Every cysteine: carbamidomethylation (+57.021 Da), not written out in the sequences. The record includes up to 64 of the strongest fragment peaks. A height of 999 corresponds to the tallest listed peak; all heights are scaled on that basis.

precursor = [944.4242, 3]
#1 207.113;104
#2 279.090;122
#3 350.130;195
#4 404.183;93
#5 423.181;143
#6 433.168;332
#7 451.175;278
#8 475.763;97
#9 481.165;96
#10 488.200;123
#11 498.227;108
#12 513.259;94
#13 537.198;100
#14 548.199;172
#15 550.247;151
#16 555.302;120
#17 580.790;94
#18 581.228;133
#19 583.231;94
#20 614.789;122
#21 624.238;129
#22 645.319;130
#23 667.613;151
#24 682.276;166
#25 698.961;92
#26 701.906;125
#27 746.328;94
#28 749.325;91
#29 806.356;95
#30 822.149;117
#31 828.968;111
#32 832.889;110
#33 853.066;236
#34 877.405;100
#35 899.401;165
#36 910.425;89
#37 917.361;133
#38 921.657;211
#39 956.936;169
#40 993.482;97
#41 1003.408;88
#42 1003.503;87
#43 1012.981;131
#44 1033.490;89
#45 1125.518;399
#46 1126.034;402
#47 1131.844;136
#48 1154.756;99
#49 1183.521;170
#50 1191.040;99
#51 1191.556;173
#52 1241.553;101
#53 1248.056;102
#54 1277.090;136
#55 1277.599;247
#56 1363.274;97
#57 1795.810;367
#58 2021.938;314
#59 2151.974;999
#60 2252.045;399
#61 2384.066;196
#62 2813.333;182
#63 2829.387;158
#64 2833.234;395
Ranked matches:
- YDATMVEINPMVEDSDGKVLCMDAK (fairly confident)
Explained intensity: 24%
From protein: Succinate--CoA ligase [ADP-forming] subunit beta, mitochondrial (Sucla2, Q9Z2I9)
Position in protein: 250-274
Taxon: Mus musculus
Order not shown by the fragments: Y1-D2, V6-E7, I8-L20, C21-K25
Ion assignments:
m/z 624.238: y5
m/z 2021.938: y18
m/z 1125.518: y20^2
m/z 1191.040: y21^2
m/z 1241.553: y22^2
m/z 1277.090: y23^2
m/z 279.090: b2
m/z 350.130: b3
m/z 451.175: b4
m/z 1003.503: y9-H2O
m/z 433.168: b4-H2O
m/z 423.181: a4
m/z 1277.599: y23^2 isotope

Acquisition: The sample comes from Mus musculus. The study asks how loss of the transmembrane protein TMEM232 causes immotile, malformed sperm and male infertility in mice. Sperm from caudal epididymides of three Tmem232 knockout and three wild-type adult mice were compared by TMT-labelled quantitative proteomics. Experimental condition: material: sperm from caudal epididymis; time: 8 weeks old; multiplexed genotypes: Tmem232 knockout and wild type. Protease for the digest: trypsin. Spectrometer: timsTOF Pro. Processing: isotope clusters collapsed and converted to charge 1; other peaks left as measured.